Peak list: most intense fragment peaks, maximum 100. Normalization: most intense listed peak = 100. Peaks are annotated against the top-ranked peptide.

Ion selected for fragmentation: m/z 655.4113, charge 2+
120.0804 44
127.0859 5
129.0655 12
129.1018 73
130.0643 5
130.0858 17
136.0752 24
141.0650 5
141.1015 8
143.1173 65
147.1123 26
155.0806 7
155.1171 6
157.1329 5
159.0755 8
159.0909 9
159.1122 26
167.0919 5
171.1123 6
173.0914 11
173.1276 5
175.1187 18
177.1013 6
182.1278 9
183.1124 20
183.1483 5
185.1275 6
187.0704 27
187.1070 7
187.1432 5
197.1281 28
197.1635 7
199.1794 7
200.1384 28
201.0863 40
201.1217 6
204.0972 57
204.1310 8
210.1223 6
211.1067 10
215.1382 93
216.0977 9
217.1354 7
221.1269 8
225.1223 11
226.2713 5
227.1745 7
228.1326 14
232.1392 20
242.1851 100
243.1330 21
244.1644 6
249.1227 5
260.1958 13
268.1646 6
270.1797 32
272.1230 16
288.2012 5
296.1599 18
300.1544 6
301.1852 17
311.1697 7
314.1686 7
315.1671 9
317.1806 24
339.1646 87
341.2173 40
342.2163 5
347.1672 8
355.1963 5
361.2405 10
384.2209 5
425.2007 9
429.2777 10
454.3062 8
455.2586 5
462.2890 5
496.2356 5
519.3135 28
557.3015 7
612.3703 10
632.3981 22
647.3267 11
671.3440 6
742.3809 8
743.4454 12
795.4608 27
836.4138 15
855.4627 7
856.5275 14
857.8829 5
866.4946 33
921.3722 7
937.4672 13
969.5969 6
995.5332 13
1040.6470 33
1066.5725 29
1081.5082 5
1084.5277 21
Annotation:
y1 147.1123
y2 204.1310
y3 301.1852
y4 429.2777
y7 743.4454
y8 856.5275
y9 969.5969
y10 1040.6470
b1 171.1123
b2 270.1797
b3 341.2173
b4 454.3062
y1-H2O 129.1018
y1-NH3 130.0858
y2-NH3 187.1070
a1 143.1173
a2 242.1851
internal TNV 315.1671
Proposed sequence: (cam)-LVALITNVKPGK
Posterior probability: 0.85
Could also be: anything else - 0.15
Modifications: carbamidomethylation on the N-terminus; Calculated mass: 1308.8129 Da; Mass error: -3.7 ppm; Matched intensity: 29%; Backbone bonds with an ion: 9 of 11; Measured neutral mass: 1308.808 Da

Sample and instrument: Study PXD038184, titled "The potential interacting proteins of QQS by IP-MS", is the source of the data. In terms of species, the sample is from Arabidopsis thaliana. Sample details: material: anthers; time: flower stage 12-15; extract: immunoprecipitate. Proteins were cut into peptides with trypsin. Spectra were acquired by HCD fragmentation; the instrument was LTQ.